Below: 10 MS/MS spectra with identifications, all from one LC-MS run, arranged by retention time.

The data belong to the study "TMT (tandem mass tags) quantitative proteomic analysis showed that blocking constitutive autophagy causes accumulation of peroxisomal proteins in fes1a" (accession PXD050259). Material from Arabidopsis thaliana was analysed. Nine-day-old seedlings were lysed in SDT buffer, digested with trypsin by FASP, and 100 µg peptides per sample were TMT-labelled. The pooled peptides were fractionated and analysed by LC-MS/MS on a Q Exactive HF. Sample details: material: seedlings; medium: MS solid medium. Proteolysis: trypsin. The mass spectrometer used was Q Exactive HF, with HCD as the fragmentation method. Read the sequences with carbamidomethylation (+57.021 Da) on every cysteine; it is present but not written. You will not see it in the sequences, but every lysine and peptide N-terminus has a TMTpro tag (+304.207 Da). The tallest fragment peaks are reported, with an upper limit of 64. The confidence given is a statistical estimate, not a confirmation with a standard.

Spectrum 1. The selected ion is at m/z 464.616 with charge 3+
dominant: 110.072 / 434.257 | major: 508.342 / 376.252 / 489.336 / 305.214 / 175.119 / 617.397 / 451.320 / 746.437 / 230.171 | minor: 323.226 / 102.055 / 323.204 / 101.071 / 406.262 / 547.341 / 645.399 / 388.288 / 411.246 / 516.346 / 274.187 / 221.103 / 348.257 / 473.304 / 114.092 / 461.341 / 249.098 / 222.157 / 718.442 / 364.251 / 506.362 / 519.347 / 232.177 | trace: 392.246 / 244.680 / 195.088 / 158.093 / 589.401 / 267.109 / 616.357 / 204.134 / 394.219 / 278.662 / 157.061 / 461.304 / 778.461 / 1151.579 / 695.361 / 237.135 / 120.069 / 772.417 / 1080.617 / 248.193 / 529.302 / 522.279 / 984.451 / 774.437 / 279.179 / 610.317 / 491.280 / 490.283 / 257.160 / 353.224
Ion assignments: {"451.320": "y(1) +K", "508.342": "y(2) +G", "645.399": "y(3) +H", "323.204": "y(3) 2+", "774.437": "y(4) +E", "376.252": "b(1) +A", "489.336": "b(2) +I", "617.397": "b(3) +Q", "746.437": "b(4) +E", "348.257": "a(1)", "461.341": "a(2)", "589.401": "a(3)", "718.442": "a(4)", "195.088": "internal-HG", "249.098": "internal-EH-H2O", "267.109": "internal-EH", "101.071": "immonium Q", "102.055": "immonium E", "110.072": "immonium H", "305.214": "intact tag"}
Likeliest peptide: AIQEHGK isolated at M+1
Confidence: near certain, 99%
Molecular formula: C49[13C]14H105N13[15N]4O17 | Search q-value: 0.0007

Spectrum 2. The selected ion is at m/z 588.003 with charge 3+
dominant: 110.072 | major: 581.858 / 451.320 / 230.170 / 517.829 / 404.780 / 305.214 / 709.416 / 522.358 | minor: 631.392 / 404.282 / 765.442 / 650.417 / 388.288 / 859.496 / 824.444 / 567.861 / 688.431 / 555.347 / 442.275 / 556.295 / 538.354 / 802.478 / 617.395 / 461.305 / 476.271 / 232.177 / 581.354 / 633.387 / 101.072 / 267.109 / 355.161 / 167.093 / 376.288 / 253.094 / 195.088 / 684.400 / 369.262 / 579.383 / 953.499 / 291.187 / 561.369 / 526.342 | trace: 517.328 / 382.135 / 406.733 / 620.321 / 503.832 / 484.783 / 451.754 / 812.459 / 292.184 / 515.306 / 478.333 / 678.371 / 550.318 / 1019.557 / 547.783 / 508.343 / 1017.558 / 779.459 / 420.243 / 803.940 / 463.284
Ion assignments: {"451.320": "y(1) +K", "522.358": "y(2) +A", "650.417": "y(3) +Q", "765.442": "y(4) +D", "451.754": "y(5) 2+ +H", "404.282": "b(1) +V", "461.305": "b(2) +G", "688.431": "b(4) +QV", "802.478": "b(5) +N", "859.496": "b(6) +G", "556.295": "b(8) 2+ +HD", "620.321": "b(9) 2+ +Q", "633.387": "y(3)-NH3", "547.783": "b(8)-NH3 2+", "376.288": "a(1)", "561.369": "a(3)", "167.093": "internal-GH-CO", "195.088": "internal-GH", "253.094": "internal-HD", "101.072": "immonium Q", "110.072": "immonium H", "305.214": "intact tag"}
Likeliest peptide: VGQVNGHDQAK isolated at M+1
Confidence: near certain, 99%
Molecular formula: C63[13C]14H127N19[15N]4O23 | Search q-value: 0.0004

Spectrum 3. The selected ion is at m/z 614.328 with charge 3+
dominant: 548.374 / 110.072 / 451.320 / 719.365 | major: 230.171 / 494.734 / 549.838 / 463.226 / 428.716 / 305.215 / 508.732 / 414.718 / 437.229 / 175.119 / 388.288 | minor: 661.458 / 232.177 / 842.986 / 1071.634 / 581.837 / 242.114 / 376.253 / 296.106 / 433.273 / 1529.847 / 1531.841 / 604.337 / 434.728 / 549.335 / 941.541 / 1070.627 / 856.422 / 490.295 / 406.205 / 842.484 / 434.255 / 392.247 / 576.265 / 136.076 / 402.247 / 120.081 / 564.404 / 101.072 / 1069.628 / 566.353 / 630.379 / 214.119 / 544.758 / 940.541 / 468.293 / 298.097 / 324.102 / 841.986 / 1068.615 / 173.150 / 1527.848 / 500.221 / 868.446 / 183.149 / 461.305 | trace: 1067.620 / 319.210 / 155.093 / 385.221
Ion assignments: {"451.320": "y(1) +K", "548.374": "y(2) +P", "661.458": "y(3) +I", "376.253": "b(1) +A", "490.295": "b(2) +N", "604.337": "b(3) +N", "719.365": "b(4) +D", "856.422": "b(5) +H", "428.716": "b(5) 2+", "508.732": "b(6) 2+ +C", "500.221": "b(6)-NH3 2+", "296.106": "internal-CY-CO", "298.097": "internal-HC", "324.102": "internal-CY", "110.072": "immonium H", "136.076": "immonium Y", "305.215": "intact tag"}
Likeliest peptide: ANNDHCYIPK isolated at M+1
Confidence: near certain, 99%
Molecular formula: C68[13C]14H128N18[15N]4O23S | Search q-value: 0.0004

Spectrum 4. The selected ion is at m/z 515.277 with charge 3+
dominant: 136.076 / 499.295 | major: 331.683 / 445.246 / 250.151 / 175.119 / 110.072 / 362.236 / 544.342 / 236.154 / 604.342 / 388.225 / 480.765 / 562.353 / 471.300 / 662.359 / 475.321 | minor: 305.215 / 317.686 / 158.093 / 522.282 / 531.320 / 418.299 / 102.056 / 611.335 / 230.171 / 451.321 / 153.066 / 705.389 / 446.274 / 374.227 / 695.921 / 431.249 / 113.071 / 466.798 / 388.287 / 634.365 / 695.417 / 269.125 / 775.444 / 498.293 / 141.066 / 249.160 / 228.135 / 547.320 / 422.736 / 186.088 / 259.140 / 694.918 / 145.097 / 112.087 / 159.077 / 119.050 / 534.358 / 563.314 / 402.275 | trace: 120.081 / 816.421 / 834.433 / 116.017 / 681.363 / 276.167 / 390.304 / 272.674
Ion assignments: {"175.119": "y(1) +R", "276.167": "y(2) +T", "446.274": "y(4) +GL", "547.320": "y(5) +T", "604.342": "y(6) +G", "705.389": "y(7) +T", "834.433": "y(8) +E", "418.299": "b(1) +L", "475.321": "b(2) +G", "562.353": "b(3) +S", "158.093": "y(1)-NH3", "259.140": "y(2)-NH3", "816.421": "y(8)-H2O", "544.342": "b(3)-H2O", "390.304": "a(1)", "534.358": "a(3)", "102.056": "immonium E", "112.087": "immonium R-NH3", "305.215": "intact tag"}
Likeliest peptide: LGSM(ox)ETGTGLTR isolated at M+1
Confidence: near certain, 99%
Molecular formula: C57[13C]7H112N16[15N]2O23S | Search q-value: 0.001

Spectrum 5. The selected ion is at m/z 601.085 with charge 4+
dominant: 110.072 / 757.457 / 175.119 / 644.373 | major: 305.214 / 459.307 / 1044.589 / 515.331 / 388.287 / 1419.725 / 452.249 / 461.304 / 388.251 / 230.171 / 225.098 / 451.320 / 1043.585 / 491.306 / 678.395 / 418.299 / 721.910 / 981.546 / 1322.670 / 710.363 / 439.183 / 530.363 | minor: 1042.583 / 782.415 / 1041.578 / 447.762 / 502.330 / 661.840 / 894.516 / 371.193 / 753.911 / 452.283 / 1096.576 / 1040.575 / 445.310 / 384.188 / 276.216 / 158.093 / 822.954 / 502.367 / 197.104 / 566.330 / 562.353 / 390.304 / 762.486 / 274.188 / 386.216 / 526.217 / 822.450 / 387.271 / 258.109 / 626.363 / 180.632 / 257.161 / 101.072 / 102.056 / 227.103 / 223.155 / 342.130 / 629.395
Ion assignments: {"175.119": "y(1) +R", "274.188": "y(2) +V", "387.271": "y(3) +I", "515.331": "y(4) +Q", "644.373": "y(5) +E", "757.457": "y(6) +L", "894.516": "y(7) +H", "447.762": "y(7) 2+", "981.546": "y(8) +S", "1096.576": "y(9) +D", "1322.670": "y(11) +PE", "661.840": "y(11) 2+", "1419.725": "y(12) +P", "710.363": "y(12) 2+", "452.249": "b(1) +M(ox)", "491.306": "b(3) 2+ +PK", "753.911": "b(8) 2+", "158.093": "y(1)-NH3", "257.161": "y(2)-NH3", "626.363": "y(5)-H2O", "197.104": "internal-SH-CO", "225.098": "internal-SH", "227.103": "internal-PE", "258.109": "internal-EQ", "342.130": "internal-PED", "371.193": "internal-LEQ", "439.183": "internal-PPED", "502.367": "internal-PK-CO", "526.217": "internal-PPEDS", "530.363": "internal-PK", "101.072": "immonium Q", "102.056": "immonium E", "110.072": "immonium H", "305.214": "intact tag"}
Likeliest peptide: M(ox)PKPPEDSHLEQIVR isolated at M+1
Confidence: near certain, 99%
Molecular formula: C93[13C]14H176N24[15N]4O31S | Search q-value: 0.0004

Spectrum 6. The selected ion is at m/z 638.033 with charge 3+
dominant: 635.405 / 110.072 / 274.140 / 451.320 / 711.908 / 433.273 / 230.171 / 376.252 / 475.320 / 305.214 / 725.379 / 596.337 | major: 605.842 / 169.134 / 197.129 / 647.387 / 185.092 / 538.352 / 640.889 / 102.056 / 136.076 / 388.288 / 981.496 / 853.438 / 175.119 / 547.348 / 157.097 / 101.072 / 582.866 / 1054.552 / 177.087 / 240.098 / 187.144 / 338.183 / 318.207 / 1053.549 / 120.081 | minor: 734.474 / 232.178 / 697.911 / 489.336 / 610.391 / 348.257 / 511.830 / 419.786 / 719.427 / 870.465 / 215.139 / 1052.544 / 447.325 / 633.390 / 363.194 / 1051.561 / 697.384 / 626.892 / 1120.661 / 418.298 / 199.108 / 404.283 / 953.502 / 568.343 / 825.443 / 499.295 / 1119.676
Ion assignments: {"177.087": "y(2) +SA", "274.140": "y(3) +P", "419.786": "b(2) 2+ +KT", "511.830": "b(4) 2+ +PS", "547.348": "b(5) 2+ +A", "582.866": "b(6) 2+ +A", "647.387": "b(7) 2+ +E", "711.908": "b(8) 2+ +E", "102.056": "immonium E", "305.214": "intact tag"}
Likeliest peptide: KTPSAAEEITPSA isolated at M+2
Confidence: near certain, 99%
Molecular formula: C71[13C]14H142N16[15N]4O28 | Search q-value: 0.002

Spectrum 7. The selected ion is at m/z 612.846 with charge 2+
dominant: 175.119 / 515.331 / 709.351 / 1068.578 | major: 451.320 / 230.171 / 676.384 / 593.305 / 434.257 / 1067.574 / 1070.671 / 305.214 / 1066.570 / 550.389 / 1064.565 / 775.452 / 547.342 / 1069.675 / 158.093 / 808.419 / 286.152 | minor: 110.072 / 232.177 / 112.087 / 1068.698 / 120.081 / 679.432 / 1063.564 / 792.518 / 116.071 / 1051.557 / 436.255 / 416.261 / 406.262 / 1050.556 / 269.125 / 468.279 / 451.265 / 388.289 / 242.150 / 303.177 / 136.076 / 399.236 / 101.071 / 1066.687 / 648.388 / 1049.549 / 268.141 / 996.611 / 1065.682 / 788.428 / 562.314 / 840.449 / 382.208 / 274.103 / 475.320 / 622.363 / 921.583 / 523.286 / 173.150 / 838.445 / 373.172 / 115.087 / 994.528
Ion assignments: {"175.119": "y(1) +R", "303.177": "y(2) +Q", "416.261": "y(3) +L", "515.331": "y(4) +V", "788.428": "y(7) +SAD", "436.255": "b(1) +M", "523.286": "b(2) +S", "709.351": "b(4) +AD", "808.419": "b(5) +V", "158.093": "y(1)-NH3", "286.152": "y(2)-NH3", "399.236": "y(3)-NH3", "274.103": "internal-SAD", "373.172": "internal-SADV", "101.071": "immonium Q", "112.087": "immonium R-NH3", "305.214": "intact tag"}
Likeliest peptide: MSADVLQR isolated at M+1
Confidence: near certain, 99%
Molecular formula: C45[13C]7H91N13[15N]2O16S | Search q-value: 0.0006

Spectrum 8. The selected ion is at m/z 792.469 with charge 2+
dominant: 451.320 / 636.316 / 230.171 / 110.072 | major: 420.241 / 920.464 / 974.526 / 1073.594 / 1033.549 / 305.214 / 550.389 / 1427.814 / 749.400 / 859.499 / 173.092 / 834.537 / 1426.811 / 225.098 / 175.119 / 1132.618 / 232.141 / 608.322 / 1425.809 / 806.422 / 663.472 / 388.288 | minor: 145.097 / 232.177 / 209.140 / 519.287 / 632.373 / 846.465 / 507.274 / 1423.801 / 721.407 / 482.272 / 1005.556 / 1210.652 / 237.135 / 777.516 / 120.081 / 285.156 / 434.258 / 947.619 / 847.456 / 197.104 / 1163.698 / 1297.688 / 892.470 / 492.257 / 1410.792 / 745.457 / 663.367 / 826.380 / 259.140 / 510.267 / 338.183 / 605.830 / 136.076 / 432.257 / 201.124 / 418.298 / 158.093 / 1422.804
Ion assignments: {"451.320": "y(1) +K", "550.389": "y(2) +V", "663.472": "y(3) +L", "777.516": "y(4) +N", "834.537": "y(5) +G", "947.619": "y(6) +I", "1163.698": "y(8) +SE", "420.241": "b(1) +D", "507.274": "b(2) +S", "636.316": "b(3) +E", "749.400": "b(4) +I", "806.422": "b(5) +G", "920.464": "b(6) +N", "1033.549": "b(7) +L", "1132.618": "b(8) +V", "608.322": "a(3)", "721.407": "a(4)", "892.470": "a(6)", "1005.556": "a(7)", "285.156": "internal-IGN", "305.214": "intact tag"}
Likeliest peptide: DSEIGNLVK isolated at M+1
Confidence: near certain, 99%
Molecular formula: C57[13C]14H121N13[15N]4O22 | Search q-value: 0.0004

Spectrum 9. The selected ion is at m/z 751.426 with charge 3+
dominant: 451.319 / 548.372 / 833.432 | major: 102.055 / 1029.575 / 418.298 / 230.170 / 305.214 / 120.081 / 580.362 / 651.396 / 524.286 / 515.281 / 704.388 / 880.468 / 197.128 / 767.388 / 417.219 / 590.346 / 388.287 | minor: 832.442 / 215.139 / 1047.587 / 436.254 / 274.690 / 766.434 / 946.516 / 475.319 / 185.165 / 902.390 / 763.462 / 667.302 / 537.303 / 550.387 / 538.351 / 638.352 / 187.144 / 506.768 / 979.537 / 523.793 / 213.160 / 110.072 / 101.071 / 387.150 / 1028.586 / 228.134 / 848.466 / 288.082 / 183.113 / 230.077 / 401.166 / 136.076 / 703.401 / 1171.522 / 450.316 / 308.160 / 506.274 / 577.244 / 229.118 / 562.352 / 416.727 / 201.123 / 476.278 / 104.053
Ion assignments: {"451.319": "y(1) +K", "580.362": "y(2) +E", "651.396": "y(3) +A", "880.468": "y(5) +ND", "979.537": "y(6) +V", "418.298": "b(1) +I", "475.319": "b(2) +G", "590.346": "b(3) +N(deam)", "704.388": "b(4) +N", "833.432": "b(5) +E", "946.516": "b(6) +I", "562.352": "a(3)", "102.055": "immonium E", "305.214": "intact tag"}
Likeliest peptide: IGN(deam)NEITILVNDAEK
Confidence: very likely, 95%
Molecular formula: C86[13C]14H168N20[15N]4O33 | From protein: ATP synthase epsilon chain, chloroplastic (atpE, P09468)

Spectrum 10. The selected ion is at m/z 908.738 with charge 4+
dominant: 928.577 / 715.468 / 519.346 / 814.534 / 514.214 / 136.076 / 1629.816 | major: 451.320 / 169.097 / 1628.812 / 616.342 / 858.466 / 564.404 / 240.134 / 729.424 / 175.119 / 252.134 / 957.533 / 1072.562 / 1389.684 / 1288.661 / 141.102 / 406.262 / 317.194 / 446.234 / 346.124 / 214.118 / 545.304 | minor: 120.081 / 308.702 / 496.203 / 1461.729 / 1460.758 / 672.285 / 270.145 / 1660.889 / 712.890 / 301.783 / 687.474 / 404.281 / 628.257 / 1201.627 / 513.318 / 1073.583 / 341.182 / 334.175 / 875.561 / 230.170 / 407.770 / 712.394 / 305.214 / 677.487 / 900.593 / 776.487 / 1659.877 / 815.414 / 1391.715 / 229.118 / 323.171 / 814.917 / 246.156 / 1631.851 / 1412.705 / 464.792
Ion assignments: {"175.119": "y(1) +R", "246.156": "y(2) +A", "317.194": "y(3) +A", "446.234": "y(4) +E", "545.304": "y(5) +V", "616.342": "y(6) +A", "729.424": "y(7) +L", "858.466": "y(8) +E", "957.533": "y(9) +V", "1072.562": "y(10) +D", "1389.684": "y(13) +TSE", "1628.812": "y(16) +PAA", "814.917": "y(16) 2+", "406.262": "b(1) +T", "519.346": "b(2) +L", "715.468": "b(4) +PV", "814.534": "b(5) +V", "928.577": "b(6) +N", "712.394": "y(7)-NH3", "687.474": "a(4)", "141.102": "internal-PA-CO", "169.097": "internal-PA", "214.118": "internal-VN", "229.118": "internal-DI", "240.134": "internal-PAA", "252.134": "internal-PAT-H2O", "270.145": "internal-PAT", "334.175": "internal-IGY", "341.182": "internal-PAAT", "346.124": "internal-TED", "514.214": "internal-PATED", "136.076": "immonium Y", "305.214": "intact tag", "815.414": "y(16) 2+ M+1", "1629.816": "y(16) M+1"}
Likeliest peptide: TLPVVNPATEDIIGYIPAATSEDVELAVEAAR isolated at M+3
Confidence: near certain, 99%
Molecular formula: C155[13C]7H263N37[15N]2O54 | From protein: Aminoaldehyde dehydrogenase ALDH10A9, peroxisomal (ALDH10A9, Q9STS1)